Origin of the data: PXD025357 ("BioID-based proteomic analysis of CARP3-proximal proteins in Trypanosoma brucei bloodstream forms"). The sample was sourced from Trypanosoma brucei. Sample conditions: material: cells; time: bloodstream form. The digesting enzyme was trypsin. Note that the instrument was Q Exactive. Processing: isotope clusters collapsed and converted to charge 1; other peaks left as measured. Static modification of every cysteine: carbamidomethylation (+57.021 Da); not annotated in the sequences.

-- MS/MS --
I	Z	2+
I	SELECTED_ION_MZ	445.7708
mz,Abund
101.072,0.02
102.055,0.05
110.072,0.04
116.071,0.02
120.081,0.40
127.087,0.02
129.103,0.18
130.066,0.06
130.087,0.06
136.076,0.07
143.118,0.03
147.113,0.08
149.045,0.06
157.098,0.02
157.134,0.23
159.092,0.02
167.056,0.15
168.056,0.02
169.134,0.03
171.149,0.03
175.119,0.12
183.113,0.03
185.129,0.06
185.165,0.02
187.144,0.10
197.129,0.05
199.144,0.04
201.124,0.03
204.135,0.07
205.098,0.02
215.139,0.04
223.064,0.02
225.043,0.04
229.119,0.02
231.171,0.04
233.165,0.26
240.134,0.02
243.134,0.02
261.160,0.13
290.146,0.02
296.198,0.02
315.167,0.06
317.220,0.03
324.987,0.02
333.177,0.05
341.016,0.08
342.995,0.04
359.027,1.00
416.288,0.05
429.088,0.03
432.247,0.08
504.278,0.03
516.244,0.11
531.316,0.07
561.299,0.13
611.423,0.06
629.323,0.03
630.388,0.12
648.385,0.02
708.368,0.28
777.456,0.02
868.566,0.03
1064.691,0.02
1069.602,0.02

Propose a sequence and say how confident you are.
  LFVVVEGK | confident

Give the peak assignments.
102.055 imm(E); 120.081 imm(F); 129.103 y1-H2O; 130.087 y1-NH3; 147.113 y1; 204.135 y2; 233.165 a2; 261.160 b2; 315.167 y3-H2O; 333.177 y3; 432.247 y4; 531.316 y5; 630.388 y6; 777.456 y7

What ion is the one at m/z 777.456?
The peak at m/z 777.456 is assigned to y7, which represents the last 7 residues (FVVVEGK), charge 1+.

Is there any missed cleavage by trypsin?
None present.

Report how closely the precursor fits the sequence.
The m/z calculates to 445.7709, so the error is -0.3 ppm.

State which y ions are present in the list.
y1, y2, y3, y4, y5, y6 and y7.